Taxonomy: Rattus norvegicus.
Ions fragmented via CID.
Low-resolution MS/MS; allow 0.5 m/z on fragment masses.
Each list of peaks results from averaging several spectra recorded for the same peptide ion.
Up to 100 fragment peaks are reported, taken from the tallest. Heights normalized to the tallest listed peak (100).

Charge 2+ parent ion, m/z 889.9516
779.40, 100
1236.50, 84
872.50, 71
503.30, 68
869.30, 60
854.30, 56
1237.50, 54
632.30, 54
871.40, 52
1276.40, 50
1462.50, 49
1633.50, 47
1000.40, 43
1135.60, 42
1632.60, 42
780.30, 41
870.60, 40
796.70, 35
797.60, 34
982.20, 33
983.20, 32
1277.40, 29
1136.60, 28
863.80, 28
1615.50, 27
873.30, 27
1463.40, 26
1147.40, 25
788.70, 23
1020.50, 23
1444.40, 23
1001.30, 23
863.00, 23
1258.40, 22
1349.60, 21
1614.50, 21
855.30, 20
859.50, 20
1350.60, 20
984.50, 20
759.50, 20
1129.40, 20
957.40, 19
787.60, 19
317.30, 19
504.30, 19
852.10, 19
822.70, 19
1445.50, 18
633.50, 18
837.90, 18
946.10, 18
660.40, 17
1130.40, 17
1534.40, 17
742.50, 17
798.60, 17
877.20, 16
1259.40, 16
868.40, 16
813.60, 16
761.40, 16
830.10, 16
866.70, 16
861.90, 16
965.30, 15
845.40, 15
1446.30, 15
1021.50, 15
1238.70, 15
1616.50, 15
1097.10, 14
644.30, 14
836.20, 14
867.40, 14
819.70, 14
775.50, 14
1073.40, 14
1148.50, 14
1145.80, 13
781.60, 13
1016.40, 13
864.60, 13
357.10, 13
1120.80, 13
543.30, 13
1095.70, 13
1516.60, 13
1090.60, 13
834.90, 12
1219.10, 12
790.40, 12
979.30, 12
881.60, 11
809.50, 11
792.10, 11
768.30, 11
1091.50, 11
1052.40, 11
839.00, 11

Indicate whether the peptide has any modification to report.
Negative.

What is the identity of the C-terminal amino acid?
K, lysine.

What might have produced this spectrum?
* SVNELTDQIFEWAVK 99%

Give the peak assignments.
{"y3": 317.30, "y4": 503.30, "y5": 632.30, "y6": 779.40, "y8": 1020.50, "y9": 1135.60, "y10": 1236.50, "y11": 1349.60, "y13++": 796.70, "b5": 543.30, "b6": 644.30, "b9": 1000.40, "b10": 1147.40, "b11": 1276.40, "b12": 1462.50, "b14": 1632.60, "y6-H2O": 761.40, "b8-H2O": 869.30, "b10-H2O": 1129.40, "b13-NH3": 1516.60, "y4 M+1": 504.30, "y6 M+1": 780.30, "b9 M+1": 1001.30, "y8 M+1": 1021.50, "b10-H2O M+1": 1130.40, "y9 M+1": 1136.60, "b10 M+1": 1148.50, "y10 M+1": 1237.50, "b11 M+1": 1277.40, "y11 M+1": 1350.60, "b12 M+1": 1463.40, "b14 M+1": 1633.50}

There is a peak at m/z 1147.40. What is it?
That's b10 at m/z 1147.40, in other words the first 10 residues (SVNELTDQIF), charge 1+.

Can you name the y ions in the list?
y3, y4, y5, y6, y8, y9, y10, y11 and y13.

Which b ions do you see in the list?
b5, b6, b9, b10, b11, b12 and b14.

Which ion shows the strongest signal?
The annotation at m/z 779.40 is y6, which stands for the last 6 residues (FEWAVK), charge 1+.